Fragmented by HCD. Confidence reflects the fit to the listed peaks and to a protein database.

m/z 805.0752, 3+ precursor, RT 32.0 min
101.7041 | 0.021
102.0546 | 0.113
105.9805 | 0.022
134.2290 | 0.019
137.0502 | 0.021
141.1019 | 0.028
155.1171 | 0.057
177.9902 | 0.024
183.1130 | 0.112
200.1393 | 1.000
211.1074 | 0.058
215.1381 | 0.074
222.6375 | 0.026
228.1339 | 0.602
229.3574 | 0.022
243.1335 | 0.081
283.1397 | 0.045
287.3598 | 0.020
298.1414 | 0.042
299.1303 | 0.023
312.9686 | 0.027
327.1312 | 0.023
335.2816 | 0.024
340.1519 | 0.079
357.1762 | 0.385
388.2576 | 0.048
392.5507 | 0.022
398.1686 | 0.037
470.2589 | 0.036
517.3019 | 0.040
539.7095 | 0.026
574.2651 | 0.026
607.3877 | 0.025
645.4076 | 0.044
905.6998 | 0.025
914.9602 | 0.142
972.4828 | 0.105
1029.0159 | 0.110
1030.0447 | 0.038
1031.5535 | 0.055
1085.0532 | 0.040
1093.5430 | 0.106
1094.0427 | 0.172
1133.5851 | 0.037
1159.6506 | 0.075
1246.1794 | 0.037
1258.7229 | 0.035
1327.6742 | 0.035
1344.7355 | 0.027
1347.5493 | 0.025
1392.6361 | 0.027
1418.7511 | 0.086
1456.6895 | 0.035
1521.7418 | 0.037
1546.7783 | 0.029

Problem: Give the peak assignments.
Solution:
388.2576 y3 +QIK
517.3019 y4 +E
1031.5535 y8
1159.6506 y9 +K
1258.7229 y10 +V
1418.7511 y11 +C[Carbamidomethyl]
1546.7783 y12 +Q
914.9602 y15 2+ +PNA
972.4828 y16 2+ +D
1029.0159 y17 2+ +I
1093.5430 y18 2+ +E
228.1339 b2 +NL
357.1762 b3 +E
470.2589 b4 +I
211.1074 b2-NH3
340.1519 b3-NH3
200.1393 a2
215.1381 int. LE-CO
243.1335 int. LE
283.1397 int. PNA
327.1312 int. DPN
398.1686 int. DPNA
102.0546 E immonium
1094.0427 y18 2+ iso1

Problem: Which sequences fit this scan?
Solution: NLEIDPNAQC[Carbamidomethyl]VKQEEKEQIK
ID confidence: 99%

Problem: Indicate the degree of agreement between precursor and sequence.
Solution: The calculated value is m/z 805.0724, and the resulting error is +3.4 ppm.

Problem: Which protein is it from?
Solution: Keratin, type II cuticular Hb3 (KRT83, P78385), residues 97 to 116; the same sequence is also encoded elsewhere (other genes: 3).